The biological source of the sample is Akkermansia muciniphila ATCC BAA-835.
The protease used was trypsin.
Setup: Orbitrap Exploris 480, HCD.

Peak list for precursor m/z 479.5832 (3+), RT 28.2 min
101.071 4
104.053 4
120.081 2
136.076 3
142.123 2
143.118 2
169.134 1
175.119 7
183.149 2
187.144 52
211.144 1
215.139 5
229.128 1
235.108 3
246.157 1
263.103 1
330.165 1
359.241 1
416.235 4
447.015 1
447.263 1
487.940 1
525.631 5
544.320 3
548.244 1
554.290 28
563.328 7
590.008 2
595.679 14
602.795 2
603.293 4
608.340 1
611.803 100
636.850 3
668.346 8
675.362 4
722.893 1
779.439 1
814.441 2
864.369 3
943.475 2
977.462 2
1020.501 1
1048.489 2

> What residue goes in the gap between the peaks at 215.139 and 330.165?
Spacing 115.026 -> aspartate (D), residue mass 115.027.

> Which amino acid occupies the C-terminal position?
Arginine, i.e. R.

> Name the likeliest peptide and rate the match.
{"TIDFERMGQIAR": "confident, 99%"}

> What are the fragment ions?
101.071 [Imm-Q], 104.053 [Imm-M], 120.081 [Imm-F], 175.119 [y1], 187.144 [a2], 215.139 [b2], 229.128 [y2-NH3], 235.108 [internal DF-CO], 246.157 [y2], 263.103 [internal DF], 330.165 [b3], 359.241 [y3], 416.235 [y7(2+)], 544.320 [y5], 548.244 [internal DFER], 554.290 [y9(2+)], 602.795 [y10-H2O(2+)], 603.293 [y10-NH3(2+)], 611.803 [y10(2+)], 668.346 [y11(2+)], 675.362 [y6], 814.441 [y7-NH3], 943.475 [y8-NH3]

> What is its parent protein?
Serine hydroxymethyltransferase (glyA, B2UM06), residues 326 to 337.

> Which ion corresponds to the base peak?
What appears at m/z 611.803 is y10(2+), namely the last 10 residues (DFERMGQIAR), charge 2+.